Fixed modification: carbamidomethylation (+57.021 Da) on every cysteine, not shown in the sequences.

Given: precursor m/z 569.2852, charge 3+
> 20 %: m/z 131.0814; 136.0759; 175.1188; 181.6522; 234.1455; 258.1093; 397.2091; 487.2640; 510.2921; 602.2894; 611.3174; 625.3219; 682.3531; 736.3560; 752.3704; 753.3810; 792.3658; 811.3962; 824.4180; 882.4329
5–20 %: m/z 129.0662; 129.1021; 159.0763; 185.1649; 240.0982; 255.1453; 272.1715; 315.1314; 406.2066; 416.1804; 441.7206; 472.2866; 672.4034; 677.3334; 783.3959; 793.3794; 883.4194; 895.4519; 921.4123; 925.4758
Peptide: IERPDAEAAQDIYSK
ID confidence: 99%
Mods: none
Elemental formula: C73H116N20O27
Bond coverage: 9 of 14
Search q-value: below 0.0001
Protein: Proteasome-associated ATPase (mpa, P9WQN5)
Organism: Mycobacterium tuberculosis
Fragment matches: {"y1-H2O": 129.1021, "imm Y": 136.0759, "y2": 234.1455, "internal AQD": 315.1314, "y3": 397.2091, "b7²⁺": 406.2066, "b8²⁺": 441.7206, "y4": 510.2921, "b5": 611.3174, "y5": 625.3219, "b6": 682.3531, "y6-NH3": 736.3560, "y6": 753.3810, "a7": 783.3959, "b7-H2O": 793.3794, "b7": 811.3962, "y7": 824.4180, "b8": 882.4329, "y8": 895.4519}

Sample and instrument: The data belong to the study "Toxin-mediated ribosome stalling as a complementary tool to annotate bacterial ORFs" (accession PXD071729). Material from Mycobacterium tuberculosis H37Rv was analysed. Digestion of the proteins employed trypsin. Acquisition instrument: Orbitrap Eclipse.